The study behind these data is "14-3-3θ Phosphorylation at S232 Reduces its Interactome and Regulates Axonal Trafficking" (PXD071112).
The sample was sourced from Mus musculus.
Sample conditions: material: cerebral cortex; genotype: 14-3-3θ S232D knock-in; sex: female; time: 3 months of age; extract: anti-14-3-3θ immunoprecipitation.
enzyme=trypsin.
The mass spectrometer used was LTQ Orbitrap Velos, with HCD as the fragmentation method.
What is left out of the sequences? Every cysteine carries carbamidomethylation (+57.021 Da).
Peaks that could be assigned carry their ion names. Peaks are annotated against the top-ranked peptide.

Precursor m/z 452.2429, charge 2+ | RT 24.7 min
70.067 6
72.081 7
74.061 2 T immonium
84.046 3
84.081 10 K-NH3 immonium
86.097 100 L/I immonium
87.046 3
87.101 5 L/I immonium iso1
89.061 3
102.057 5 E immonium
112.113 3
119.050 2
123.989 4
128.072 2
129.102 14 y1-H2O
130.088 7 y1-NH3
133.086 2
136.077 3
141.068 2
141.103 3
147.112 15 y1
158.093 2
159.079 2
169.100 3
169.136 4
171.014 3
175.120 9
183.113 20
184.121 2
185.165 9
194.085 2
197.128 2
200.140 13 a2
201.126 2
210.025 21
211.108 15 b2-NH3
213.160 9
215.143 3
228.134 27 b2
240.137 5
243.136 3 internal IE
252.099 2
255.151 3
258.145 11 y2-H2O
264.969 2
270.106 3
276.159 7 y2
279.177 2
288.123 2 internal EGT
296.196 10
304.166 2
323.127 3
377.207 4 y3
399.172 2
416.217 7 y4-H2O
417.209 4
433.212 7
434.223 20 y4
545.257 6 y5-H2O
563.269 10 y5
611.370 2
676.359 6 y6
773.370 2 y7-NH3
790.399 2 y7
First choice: LNIEGTEK
Probability: 0.99
Formula: C38H66N10O15 | Theoretical neutral mass: 902.4709 Da | Share of listed intensity explained: 62% | Cleavages seen: 7 of 7 | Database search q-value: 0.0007 | Observed mass: 902.471 Da | Order not fixed by the main ion series: none